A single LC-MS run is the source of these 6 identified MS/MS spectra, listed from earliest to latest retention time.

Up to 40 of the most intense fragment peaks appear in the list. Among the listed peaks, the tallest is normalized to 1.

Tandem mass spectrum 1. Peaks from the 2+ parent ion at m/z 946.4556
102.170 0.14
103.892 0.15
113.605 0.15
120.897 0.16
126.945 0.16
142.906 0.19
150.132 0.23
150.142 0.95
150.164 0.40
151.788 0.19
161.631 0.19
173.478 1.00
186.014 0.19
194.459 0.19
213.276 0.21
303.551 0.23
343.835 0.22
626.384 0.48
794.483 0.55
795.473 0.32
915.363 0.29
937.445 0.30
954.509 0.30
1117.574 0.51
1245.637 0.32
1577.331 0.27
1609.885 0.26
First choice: GLNTGGM(+15.99)GAYC(+57.02)PAPIATPK (90%)
Calculated mass: 1890.8968 Da | Mass error: -0.1 ppm | Matched intensity: 29% | Bond coverage: 5 of 18
Fragment matches:
102.170 0.14 [unassigned]
103.892 0.15 [unassigned]
113.605 0.15 [unassigned]
120.897 0.16 [unassigned]
126.945 0.16 [unassigned]
142.906 0.19 [unassigned]
150.132 0.23 [unassigned]
150.142 0.95 [unassigned]
150.164 0.40 [unassigned]
151.788 0.19 [unassigned]
161.631 0.19 [unassigned]
173.478 1.00 [unassigned]
186.014 0.19 [unassigned]
194.459 0.19 [unassigned]
213.276 0.21 [unassigned]
303.551 0.23 [unassigned]
343.835 0.22 [unassigned]
626.384 0.48 [y6]
794.483 0.55 [y8]
795.473 0.32 [unassigned]
915.363 0.29 [unassigned]
937.445 0.30 [p-H2O^2]
954.509 0.30 [y9]
1117.574 0.51 [y10]
1245.637 0.32 [y12]
1577.331 0.27 [unassigned]
1609.885 0.26 [unassigned]

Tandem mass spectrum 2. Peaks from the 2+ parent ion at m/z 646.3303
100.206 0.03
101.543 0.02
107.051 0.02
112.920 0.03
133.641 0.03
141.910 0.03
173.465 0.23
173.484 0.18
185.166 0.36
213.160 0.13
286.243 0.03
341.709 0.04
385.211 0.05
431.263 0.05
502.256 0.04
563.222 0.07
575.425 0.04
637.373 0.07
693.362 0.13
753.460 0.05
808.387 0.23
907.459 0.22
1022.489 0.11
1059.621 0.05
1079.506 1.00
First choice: LVGDVDFDNAVK (99%)
Calculated mass: 1290.6456 Da | Mass error: +0.4 ppm | Matched intensity: 70% | Bond coverage: 6 of 11
Fragment matches:
100.206 0.03 [unassigned]
101.543 0.02 [unassigned]
107.051 0.02 [unassigned]
112.920 0.03 [unassigned]
133.641 0.03 [unassigned]
141.910 0.03 [unassigned]
173.465 0.23 [unassigned]
173.484 0.18 [unassigned]
185.166 0.36 [a2]
213.160 0.13 [b2]
286.243 0.03 [unassigned]
341.709 0.04 [unassigned]
385.211 0.05 [b4]
431.263 0.05 [y4]
502.256 0.04 [unassigned]
563.222 0.07 [unassigned]
575.425 0.04 [unassigned]
637.373 0.07 [unassigned]
693.362 0.13 [y6]
753.460 0.05 [unassigned]
808.387 0.23 [y7]
907.459 0.22 [y8]
1022.489 0.11 [y9]
1059.621 0.05 [unassigned]
1079.506 1.00 [y10]

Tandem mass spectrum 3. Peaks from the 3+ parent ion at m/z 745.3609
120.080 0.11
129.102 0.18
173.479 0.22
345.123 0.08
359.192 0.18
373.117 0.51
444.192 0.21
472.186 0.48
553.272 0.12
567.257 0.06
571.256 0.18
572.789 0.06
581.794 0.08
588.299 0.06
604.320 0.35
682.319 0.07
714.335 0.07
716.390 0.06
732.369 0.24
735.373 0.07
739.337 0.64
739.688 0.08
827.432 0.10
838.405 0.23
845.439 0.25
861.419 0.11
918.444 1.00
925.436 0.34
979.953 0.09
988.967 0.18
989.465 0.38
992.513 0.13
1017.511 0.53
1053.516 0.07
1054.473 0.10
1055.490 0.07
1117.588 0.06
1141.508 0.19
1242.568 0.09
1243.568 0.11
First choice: (+42.01)-SKPETFLFTSESVGEGHPDK (99%)
Calculated mass: 2233.0539 Da | Mass error: +3.1 ppm | Matched intensity: 49% | Bond coverage: 11 of 19
Fragment matches:
120.080 0.11 [imm. F]
129.102 0.18 [y1-H2O]
173.479 0.22 [unassigned]
345.123 0.08 [unassigned]
359.192 0.18 [y3]
373.117 0.51 [unassigned]
444.192 0.21 [unassigned]
472.186 0.48 [unassigned]
553.272 0.12 [y5]
567.257 0.06 [unassigned]
571.256 0.18 [y11^2]
572.789 0.06 [unassigned]
581.794 0.08 [b10-H2O^2]
588.299 0.06 [int. PETFL]
604.320 0.35 [unassigned]
682.319 0.07 [y6]
714.335 0.07 [b6-H2O]
716.390 0.06 [unassigned]
732.369 0.24 [unassigned]
735.373 0.07 [int. PETFLF]
739.337 0.64 [y7]
739.688 0.08 [p-NH3^3]
827.432 0.10 [b7-H2O]
838.405 0.23 [y8]
845.439 0.25 [b7]
861.419 0.11 [unassigned]
918.444 1.00 [unassigned]
925.436 0.34 [y9]
979.953 0.09 [y18-H2O^2]
988.967 0.18 [y18^2]
989.465 0.38 [y18^2+i]
992.513 0.13 [b8]
1017.511 0.53 [unassigned]
1053.516 0.07 [unassigned]
1054.473 0.10 [y10]
1055.490 0.07 [unassigned]
1117.588 0.06 [unassigned]
1141.508 0.19 [y11]
1242.568 0.09 [y12]
1243.568 0.11 [y12+i]

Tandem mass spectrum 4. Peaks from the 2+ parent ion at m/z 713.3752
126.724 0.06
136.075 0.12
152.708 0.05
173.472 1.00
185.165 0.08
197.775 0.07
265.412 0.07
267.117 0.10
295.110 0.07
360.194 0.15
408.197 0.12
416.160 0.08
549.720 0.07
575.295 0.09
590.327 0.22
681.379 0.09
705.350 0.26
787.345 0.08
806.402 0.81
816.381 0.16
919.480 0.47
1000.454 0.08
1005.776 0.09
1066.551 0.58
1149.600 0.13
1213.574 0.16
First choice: LVM(+15.99)FLTDSNTIR (99%)
Calculated mass: 1424.7334 Da | Mass error: +1.7 ppm | Matched intensity: 57% | Bond coverage: 6 of 11
Fragment matches:
126.724 0.06 [unassigned]
136.075 0.12 [unassigned]
152.708 0.05 [unassigned]
173.472 1.00 [unassigned]
185.165 0.08 [a2]
197.775 0.07 [unassigned]
265.412 0.07 [unassigned]
267.117 0.10 [int. M(+15.99)F-CO]
295.110 0.07 [int. M(+15.99)F]
360.194 0.15 [b3]
408.197 0.12 [int. M(+15.99)FL]
416.160 0.08 [unassigned]
549.720 0.07 [unassigned]
575.295 0.09 [unassigned]
590.327 0.22 [y5]
681.379 0.09 [unassigned]
705.350 0.26 [y6]
787.345 0.08 [unassigned]
806.402 0.81 [y7]
816.381 0.16 [unassigned]
919.480 0.47 [y8]
1000.454 0.08 [unassigned]
1005.776 0.09 [unassigned]
1066.551 0.58 [y9]
1149.600 0.13 [unassigned]
1213.574 0.16 [y10]

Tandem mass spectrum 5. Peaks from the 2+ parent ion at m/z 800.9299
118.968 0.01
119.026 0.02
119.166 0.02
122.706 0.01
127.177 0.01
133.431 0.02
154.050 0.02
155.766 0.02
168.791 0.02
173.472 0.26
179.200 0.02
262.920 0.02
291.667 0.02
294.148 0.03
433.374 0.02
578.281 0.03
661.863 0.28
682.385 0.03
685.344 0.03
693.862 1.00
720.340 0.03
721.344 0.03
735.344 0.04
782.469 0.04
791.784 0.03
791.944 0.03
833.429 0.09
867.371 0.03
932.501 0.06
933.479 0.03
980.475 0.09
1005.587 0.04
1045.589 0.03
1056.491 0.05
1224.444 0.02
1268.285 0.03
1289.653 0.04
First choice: LTPPLVISEEDLM(+15.99)K (90%)
Calculated mass: 1599.8430 Da | Mass error: +1.4 ppm | Matched intensity: 58% | Bond coverage: 5 of 13
Fragment matches:
118.968 0.01 [unassigned]
119.026 0.02 [unassigned]
119.166 0.02 [unassigned]
122.706 0.01 [unassigned]
127.177 0.01 [unassigned]
133.431 0.02 [unassigned]
154.050 0.02 [unassigned]
155.766 0.02 [unassigned]
168.791 0.02 [unassigned]
173.472 0.26 [unassigned]
179.200 0.02 [unassigned]
262.920 0.02 [unassigned]
291.667 0.02 [unassigned]
294.148 0.03 [y2]
433.374 0.02 [unassigned]
578.281 0.03 [unassigned]
661.863 0.28 [y12-CH4SO^2]
682.385 0.03 [unassigned]
685.344 0.03 [y12-NH3^2]
693.862 1.00 [y12^2]
720.340 0.03 [unassigned]
721.344 0.03 [unassigned]
735.344 0.04 [unassigned]
782.469 0.04 [unassigned]
791.784 0.03 [unassigned]
791.944 0.03 [unassigned]
833.429 0.09 [unassigned]
867.371 0.03 [y7]
932.501 0.06 [unassigned]
933.479 0.03 [unassigned]
980.475 0.09 [y8]
1005.587 0.04 [unassigned]
1045.589 0.03 [unassigned]
1056.491 0.05 [unassigned]
1224.444 0.02 [unassigned]
1268.285 0.03 [unassigned]
1289.653 0.04 [y11]

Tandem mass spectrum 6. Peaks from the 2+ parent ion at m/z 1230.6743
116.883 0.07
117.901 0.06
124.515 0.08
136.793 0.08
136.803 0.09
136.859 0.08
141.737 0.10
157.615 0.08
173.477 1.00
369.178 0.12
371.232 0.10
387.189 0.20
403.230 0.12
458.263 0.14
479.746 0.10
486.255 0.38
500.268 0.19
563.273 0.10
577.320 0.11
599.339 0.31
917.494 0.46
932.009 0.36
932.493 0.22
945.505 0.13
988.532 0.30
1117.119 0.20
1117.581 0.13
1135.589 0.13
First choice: VETGVIKPGMIVTFAPSGVTTEVK (90%)
Calculated mass: 2459.3345 Da | Mass error: -0.2 ppm | Matched intensity: 44% | Bond coverage: 7 of 23
Fragment matches:
116.883 0.07 [unassigned]
117.901 0.06 [unassigned]
124.515 0.08 [unassigned]
136.793 0.08 [unassigned]
136.803 0.09 [unassigned]
136.859 0.08 [unassigned]
141.737 0.10 [unassigned]
157.615 0.08 [unassigned]
173.477 1.00 [unassigned]
369.178 0.12 [b4-H2O]
371.232 0.10 [int. TGVI]
387.189 0.20 [b4]
403.230 0.12 [unassigned]
458.263 0.14 [y4-H2O]
479.746 0.10 [unassigned]
486.255 0.38 [b5]
500.268 0.19 [unassigned]
563.273 0.10 [unassigned]
577.320 0.11 [y5]
599.339 0.31 [b6]
917.494 0.46 [y9]
932.009 0.36 [unassigned]
932.493 0.22 [unassigned]
945.505 0.13 [unassigned]
988.532 0.30 [y10]
1117.119 0.20 [unassigned]
1117.581 0.13 [y11-H2O]
1135.589 0.13 [y11]

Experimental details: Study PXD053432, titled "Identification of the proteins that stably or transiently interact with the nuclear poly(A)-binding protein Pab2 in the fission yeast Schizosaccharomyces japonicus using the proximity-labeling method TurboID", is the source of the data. organism=Schizosaccharomyces japonicus. Sample conditions: material: vegetative cells; genotype: parental strain (untagged); treatment: no bait (parental control); extract: streptavidin enrichment of biotinylated proteins. The enzyme used for digestion was trypsin. Setup: Orbitrap Fusion, HCD.